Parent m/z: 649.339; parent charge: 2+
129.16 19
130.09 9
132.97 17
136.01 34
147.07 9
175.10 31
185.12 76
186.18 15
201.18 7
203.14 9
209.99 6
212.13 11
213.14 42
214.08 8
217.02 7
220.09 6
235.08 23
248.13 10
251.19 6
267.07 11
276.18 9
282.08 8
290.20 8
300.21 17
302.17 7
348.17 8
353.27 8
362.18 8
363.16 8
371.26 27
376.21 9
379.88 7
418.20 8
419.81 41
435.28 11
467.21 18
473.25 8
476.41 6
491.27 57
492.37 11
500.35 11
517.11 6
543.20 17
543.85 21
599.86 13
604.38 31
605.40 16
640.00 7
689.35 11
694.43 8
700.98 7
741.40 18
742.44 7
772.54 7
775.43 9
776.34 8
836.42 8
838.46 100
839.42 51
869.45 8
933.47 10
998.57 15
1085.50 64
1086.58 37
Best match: VISC(cam)PHLGASTR [99%]
Mods: carbamidomethylation on C4
Theoretical neutral mass: 1296.6609 Da
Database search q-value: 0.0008
Observed mass: 1296.663 Da
Matched peaks: 175.10 is y1; 185.12 is a2; 213.14 is b2; 276.18 is y2; 300.21 is b3; 362.18 is y7-18^2; 363.16 is y3; 371.26 is y7^2; 419.81 is y8^2; 473.25 is y5-18; 491.27 is y5; 492.37 is y5 13C; 543.20 is y10^2; 599.86 is y11^2; 604.38 is y6; 605.40 is y6 13C; 694.43 is b6; 741.40 is y7; 742.44 is y7 13C; 836.42 is a8; 838.46 is y8; 839.42 is y8 13C; 998.57 is y9; 1085.50 is y10; 1086.58 is y10 13C

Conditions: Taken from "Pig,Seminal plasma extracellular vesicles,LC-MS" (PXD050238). Origin (species): Sus scrofa domesticus. Proteolytic enzyme: trypsin. Peptides were fragmented with HCD and the spectra were recorded on Orbitrap Fusion. MS2 resolution: low (0.5 m/z tolerance).